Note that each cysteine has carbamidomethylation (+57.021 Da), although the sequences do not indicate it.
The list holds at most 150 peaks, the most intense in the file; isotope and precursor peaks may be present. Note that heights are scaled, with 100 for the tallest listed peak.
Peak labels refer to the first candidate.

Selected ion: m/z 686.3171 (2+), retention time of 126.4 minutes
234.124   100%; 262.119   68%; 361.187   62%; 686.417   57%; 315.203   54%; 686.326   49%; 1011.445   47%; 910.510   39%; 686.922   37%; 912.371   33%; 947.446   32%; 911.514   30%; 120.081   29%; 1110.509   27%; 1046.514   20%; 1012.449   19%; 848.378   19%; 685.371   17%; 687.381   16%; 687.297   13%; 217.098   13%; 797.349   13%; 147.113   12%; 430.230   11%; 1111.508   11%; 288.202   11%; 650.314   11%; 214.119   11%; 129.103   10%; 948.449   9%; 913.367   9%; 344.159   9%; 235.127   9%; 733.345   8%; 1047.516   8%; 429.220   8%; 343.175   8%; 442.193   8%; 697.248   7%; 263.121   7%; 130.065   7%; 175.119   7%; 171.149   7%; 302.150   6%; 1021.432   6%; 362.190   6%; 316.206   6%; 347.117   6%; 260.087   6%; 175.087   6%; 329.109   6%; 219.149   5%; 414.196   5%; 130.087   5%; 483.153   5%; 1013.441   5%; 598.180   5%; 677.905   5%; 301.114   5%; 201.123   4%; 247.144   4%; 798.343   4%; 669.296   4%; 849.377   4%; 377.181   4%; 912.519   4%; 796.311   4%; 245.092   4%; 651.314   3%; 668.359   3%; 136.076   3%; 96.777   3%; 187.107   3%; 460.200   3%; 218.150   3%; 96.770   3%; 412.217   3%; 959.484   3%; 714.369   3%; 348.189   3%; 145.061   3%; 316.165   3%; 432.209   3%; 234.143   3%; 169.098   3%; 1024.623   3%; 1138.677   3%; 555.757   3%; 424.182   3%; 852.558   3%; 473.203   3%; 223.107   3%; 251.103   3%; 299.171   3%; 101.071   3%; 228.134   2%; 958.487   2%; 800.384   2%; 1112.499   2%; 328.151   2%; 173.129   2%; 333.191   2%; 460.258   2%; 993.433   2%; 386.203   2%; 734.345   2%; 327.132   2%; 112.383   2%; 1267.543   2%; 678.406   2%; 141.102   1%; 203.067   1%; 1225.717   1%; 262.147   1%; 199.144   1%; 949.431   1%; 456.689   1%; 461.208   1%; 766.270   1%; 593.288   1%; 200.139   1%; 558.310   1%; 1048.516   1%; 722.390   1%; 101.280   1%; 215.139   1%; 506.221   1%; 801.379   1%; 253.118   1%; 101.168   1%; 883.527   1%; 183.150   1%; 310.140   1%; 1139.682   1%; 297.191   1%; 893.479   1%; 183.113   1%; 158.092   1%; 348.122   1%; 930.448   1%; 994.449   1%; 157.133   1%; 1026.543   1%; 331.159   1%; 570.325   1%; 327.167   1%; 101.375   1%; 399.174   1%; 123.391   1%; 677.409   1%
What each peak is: 147.113 [y1 +K]; 234.143 [y2 +S]; 593.288 [y5 +FDP]; 650.314 [y6 +G]; 797.349 [y7 +M(+15.99)]; 399.174 [y7 2+]; 912.371 [y8 +D]; 456.689 [y8 2+]; 1011.445 [y9 +V]; 506.221 [y9 2+]; 1110.509 [y10 +V]; 555.757 [y10 2+]; 262.119 [b2 +NF]; 361.187 [b3 +V]; 460.258 [b4 +V]; 129.103 [y1-H2O]; 130.087 [y1-NH3]; 848.378 [y8-CH4SO]; 947.446 [y9-CH4SO]; 993.433 [y9-H2O]; 1046.514 [y10-CH4SO]; 245.092 [b2-NH3]; 343.175 [b3-H2O]; 344.159 [b3-NH3]; 234.124 [a2]; 333.191 [a3]; 171.149 [internal VV-CO]; 199.144 [internal VV]; 219.149 [internal FV-CO]; 247.144 [internal FV]; 461.208 [internal VVDM(+15.99)]; 120.081 [imm F]; 235.127 [a2 isotope]; 263.121 [b2 isotope]; 362.190 [b3 isotope]; 651.314 [y6 isotope]; 849.377 [y8-CH4SO isotope]; 913.367 [y8 isotope]; 948.449 [y9-CH4SO isotope]; 1012.449 [y9 isotope]; 1047.516 [y10-CH4SO isotope]; 1048.516 [y10-CH4SO 2nd isotope]; 1111.508 [y10 isotope]
Shortlist:
1. NFVVDM(+15.99)GFDPSK: near certain
Error: +1.5 ppm
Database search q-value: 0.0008
Order taken from the database: N1-F2, F8-P10

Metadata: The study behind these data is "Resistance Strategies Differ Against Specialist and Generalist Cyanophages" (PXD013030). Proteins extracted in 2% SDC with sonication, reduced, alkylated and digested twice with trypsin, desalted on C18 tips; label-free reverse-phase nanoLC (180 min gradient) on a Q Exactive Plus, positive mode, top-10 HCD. Experimental condition: organism: Synechococcus; treatment: cyanophage infection. Proteolytic enzyme: trypsin. Precursors were fragmented using HCD.